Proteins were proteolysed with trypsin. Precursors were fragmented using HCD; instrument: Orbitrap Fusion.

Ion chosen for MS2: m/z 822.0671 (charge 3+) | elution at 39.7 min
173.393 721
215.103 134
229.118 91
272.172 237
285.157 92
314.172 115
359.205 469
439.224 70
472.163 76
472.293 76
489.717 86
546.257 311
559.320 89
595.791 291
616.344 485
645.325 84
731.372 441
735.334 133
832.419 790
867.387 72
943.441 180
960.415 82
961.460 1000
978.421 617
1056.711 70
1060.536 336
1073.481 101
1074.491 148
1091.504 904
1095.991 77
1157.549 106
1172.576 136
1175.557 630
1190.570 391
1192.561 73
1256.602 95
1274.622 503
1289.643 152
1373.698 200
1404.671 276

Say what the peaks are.
y2+ +PR at 272.17, y3+ +S at 359.21, y4+ +L at 472.29, y5+ +S at 559.32, y6+ +G at 616.34, y7+ +D at 731.37, y8+ +T at 832.42, y9+ +E at 961.46, y10+ +V at 1060.54, y11+ +D at 1175.56, y12+ +V at 1274.62, y13+ +V at 1373.70, b3+ +VGQ at 285.16, b7+ at 735.33, b9+ +DQ at 978.42, b10+ +I at 1091.50, b11+ +V at 1190.57, b12+ +V at 1289.64, b13+ +D at 1404.67, y11-H2O+ at 1157.55, b9-H2O+ at 960.42, int VD at 215.10, int VE at 229.12, int VVD at 314.17

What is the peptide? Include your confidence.
VGQATDYDQIVVDVETDGSLSPR - firm, 99%

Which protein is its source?
DNA-directed RNA polymerase subunit alpha (rpoA, A0A0D8FWV2), residues 183 to 205.

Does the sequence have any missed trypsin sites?
Zero missed sites.